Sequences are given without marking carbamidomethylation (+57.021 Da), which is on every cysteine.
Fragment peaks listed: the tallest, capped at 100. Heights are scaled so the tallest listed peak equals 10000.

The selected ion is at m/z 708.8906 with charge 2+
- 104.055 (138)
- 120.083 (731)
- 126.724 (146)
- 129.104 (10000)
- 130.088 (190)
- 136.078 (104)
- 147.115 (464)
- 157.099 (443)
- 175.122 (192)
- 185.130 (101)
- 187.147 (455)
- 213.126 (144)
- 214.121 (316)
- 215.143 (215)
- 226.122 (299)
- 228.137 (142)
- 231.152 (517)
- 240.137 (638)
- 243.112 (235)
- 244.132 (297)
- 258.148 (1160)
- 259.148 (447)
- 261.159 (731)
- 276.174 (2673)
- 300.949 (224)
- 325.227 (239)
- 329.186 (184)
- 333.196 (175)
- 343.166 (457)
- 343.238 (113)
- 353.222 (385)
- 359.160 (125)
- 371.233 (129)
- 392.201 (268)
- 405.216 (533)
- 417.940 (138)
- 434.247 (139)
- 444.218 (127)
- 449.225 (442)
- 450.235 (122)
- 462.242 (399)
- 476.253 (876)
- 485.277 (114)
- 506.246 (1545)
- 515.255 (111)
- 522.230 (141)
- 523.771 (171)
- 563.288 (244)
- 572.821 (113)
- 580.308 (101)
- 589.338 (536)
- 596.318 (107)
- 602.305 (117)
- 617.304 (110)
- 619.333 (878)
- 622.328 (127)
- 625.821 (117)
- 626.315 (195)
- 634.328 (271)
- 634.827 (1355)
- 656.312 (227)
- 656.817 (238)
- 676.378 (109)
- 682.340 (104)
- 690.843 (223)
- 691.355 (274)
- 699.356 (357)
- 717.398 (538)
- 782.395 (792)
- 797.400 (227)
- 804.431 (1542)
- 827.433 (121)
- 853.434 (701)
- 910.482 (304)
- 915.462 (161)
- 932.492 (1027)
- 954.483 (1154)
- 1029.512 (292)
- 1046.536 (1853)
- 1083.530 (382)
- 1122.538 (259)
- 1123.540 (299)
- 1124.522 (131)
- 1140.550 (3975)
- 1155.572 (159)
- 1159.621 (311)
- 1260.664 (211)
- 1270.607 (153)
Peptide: GVTLNQSQIAETR
Conf.: 90%
PTMs: none
Molecular formula: C58H101N19O22
Calculated monoisotopic mass: 1415.7369 Da
Matched intensity: 53%
Bond coverage: 11 of 12
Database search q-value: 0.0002
Order not shown by the fragments: G1-V2
Annotation: 129.10: a2 | 157.10: b2 | 175.12: y1 | 185.13: internal-IA | 187.15: internal-TL-CO | 215.14: internal-TL | 228.14: internal-LN | 240.14: b3-H2O | 243.11: internal-NQ | 258.15: b3 | 276.17: y2 | 329.19: internal-TLN | 343.24: a4 | 353.22: b4-H2O | 371.23: b4 | 405.22: y3 | 476.25: y4 | 485.28: b5 | 515.26: y9-NH3²⁺ | 523.77: y9²⁺ | 589.34: y5 | 622.33: y11-NH3²⁺ | 717.40: y6 | 804.43: y7 | 915.46: y8-NH3 | 932.49: y8 | 1029.51: y9-NH3 | 1046.54: y9 | 1159.62: y10 | 1260.66: y11

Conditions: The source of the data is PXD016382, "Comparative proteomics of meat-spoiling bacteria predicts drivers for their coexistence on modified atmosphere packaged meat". Experimental condition: material: bacterial cells; medium: meat simulation medium; time: exponential growth phase. Digestion of the proteins employed trypsin. Peptides were fragmented with HCD and the spectra were recorded on Q Exactive HF-X.